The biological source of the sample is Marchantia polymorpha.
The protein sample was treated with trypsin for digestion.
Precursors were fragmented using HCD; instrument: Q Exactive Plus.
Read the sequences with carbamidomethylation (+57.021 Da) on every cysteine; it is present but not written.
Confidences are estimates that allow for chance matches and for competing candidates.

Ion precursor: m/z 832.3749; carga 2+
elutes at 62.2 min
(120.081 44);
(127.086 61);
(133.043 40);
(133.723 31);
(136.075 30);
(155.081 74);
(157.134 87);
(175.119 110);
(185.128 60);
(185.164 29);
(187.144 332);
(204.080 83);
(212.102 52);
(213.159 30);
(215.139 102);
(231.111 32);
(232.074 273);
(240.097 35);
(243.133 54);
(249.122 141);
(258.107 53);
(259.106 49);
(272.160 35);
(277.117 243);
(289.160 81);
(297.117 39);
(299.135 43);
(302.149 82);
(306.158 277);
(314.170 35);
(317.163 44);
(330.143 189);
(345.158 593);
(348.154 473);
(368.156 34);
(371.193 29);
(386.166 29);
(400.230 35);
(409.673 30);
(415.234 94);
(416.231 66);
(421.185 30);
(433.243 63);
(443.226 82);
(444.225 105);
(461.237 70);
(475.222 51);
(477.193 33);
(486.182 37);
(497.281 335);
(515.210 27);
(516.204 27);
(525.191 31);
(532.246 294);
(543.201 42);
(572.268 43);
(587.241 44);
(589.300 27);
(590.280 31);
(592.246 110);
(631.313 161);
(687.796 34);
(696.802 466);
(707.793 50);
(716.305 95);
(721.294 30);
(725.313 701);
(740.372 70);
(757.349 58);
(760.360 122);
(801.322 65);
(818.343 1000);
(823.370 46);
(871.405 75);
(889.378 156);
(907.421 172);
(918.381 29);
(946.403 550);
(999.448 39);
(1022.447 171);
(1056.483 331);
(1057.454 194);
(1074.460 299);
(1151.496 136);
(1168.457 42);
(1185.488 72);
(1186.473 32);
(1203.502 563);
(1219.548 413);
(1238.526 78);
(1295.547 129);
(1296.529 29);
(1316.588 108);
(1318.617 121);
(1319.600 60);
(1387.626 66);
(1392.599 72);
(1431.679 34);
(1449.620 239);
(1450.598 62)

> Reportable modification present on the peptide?
Negative.

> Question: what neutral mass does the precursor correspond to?
1662.735 Da, from (m/z − 1.00728) × 2.

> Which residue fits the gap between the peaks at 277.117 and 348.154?
Observed difference: 71.037. Matching residue: alanine (A). Residue mass: 71.037.

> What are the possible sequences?
EFAIEQGAPEGNDMR
Match confidence: 0.99

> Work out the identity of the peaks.
818.343: y7, 1203.502: y11, 946.403: y9, 348.154: b3, 1074.460: y10, 306.158: y2, 277.117: b2, 330.143: b3-18, 889.378: y8, 249.122: a2, 175.119: y1, 592.246: y5, 1316.588: y12, 157.134: internal-AI-28, 443.226: b4-18, 1185.488: y11-18, 461.237: b4, 1387.626: y13, 801.322: y7-17, 433.243: a4, 185.128: internal-AI, 757.349: b7-18, 243.133: internal-IE, 258.107: internal-EQ, 259.106: b2-18, 823.370: parent-18^2, 120.081: Imm-F, 572.268: b5-18, 240.097: internal-EQ-18, 314.170: internal-AIE, 1186.473: y11-17, 590.280: b5, 421.185: y3, 721.294: y6, 409.673: y7^2, 371.193: internal-IEQ, 386.166: internal-EQGA
Likely interfering peptide: TIGPGSEDFEVGGENR, 2+, precursor 832.38. Ions: 215.139: b2, 272.160: b3, 289.160: y2, 475.222: y4, 532.246: y5, 631.313: y6, 760.360: y7, 907.421: y8, 1022.447: y9, 1151.496: y10, 1238.526: y11, 1295.547: y12, 1392.599: y13, 1449.620: y14